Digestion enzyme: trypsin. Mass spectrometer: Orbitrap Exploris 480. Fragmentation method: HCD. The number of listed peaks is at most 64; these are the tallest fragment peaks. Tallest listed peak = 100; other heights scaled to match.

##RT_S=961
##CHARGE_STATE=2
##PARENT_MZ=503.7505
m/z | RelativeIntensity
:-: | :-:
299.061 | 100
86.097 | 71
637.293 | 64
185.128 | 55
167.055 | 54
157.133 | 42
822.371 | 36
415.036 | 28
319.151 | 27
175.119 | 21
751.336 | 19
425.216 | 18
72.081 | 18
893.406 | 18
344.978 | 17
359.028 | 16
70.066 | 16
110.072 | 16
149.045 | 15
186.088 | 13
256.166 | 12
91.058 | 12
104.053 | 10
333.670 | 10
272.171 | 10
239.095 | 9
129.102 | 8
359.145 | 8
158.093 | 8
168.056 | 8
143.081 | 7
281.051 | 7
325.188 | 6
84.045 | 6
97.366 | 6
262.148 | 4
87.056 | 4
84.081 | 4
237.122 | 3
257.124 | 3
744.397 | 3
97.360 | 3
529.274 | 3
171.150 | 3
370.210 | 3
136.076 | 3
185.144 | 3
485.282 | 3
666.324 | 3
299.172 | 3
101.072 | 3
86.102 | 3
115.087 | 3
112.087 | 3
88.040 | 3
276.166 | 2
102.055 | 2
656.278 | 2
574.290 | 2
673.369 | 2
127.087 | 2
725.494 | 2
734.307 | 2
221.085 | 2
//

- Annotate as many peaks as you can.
  y1 +R at 175.119 | y2 +S at 262.148 | y3 +Y at 425.216 | y5 +PD at 637.293 | y5^2 at 319.151 | y6 +N at 751.336 | y7 +A at 822.371 | y8 +A at 893.406 | b2 +LA at 185.128 | b3 +A at 256.166 | b4 +N at 370.210 | y1-NH3 at 158.093 | y6-NH3 at 734.307 | a2 at 157.133 | internal AA-CO at 115.087 | internal AA at 143.081 | internal AN at 186.088 | internal AAN at 257.124 | immonium P at 70.066 | immonium L/I at 86.097 | immonium N at 87.056 | immonium D at 88.040 | immonium R-NH3 at 112.087 | immonium Y at 136.076

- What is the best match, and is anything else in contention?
  1. LAANPDYSR (near certain)